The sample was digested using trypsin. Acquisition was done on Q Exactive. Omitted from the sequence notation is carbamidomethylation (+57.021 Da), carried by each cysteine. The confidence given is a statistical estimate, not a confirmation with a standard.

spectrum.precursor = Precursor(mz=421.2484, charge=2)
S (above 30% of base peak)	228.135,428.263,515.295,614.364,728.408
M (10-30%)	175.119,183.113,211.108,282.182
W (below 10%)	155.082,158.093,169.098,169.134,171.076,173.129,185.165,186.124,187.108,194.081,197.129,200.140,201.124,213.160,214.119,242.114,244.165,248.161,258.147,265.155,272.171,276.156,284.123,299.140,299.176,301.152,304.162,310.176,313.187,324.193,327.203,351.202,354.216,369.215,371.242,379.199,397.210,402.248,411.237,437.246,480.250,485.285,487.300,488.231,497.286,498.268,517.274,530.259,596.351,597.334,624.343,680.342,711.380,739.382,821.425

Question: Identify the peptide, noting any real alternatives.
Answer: LNVSGPVR (0.99)

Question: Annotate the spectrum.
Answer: 155.082 (int GP), 158.093 (y1-NH3), 169.098 (int VS-H2O), 169.134 (int PV-CO), 175.119 (y1), 186.124 (int NV-CO), 187.108 (int VS), 197.129 (int PV), 200.140 (a2), 211.108 (b2-NH3), 214.119 (int NV), 228.135 (b2), 242.114 (int SGP), 299.176 (y6-NH3++), 301.152 (int NVS), 310.176 (b3-NH3), 327.203 (b3), 354.216 (y3-NH3), 371.242 (y3), 397.210 (b4-NH3), 411.237 (y4-NH3), 428.263 (y4), 497.286 (y5-H2O), 498.268 (y5-NH3), 515.295 (y5), 596.351 (y6-H2O), 597.334 (y6-NH3), 614.364 (y6), 711.380 (y7-NH3), 728.408 (y7)

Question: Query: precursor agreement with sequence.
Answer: The theoretical value, m/z 421.2482, yields a relative error of +0.6 ppm.

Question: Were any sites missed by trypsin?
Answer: Zero.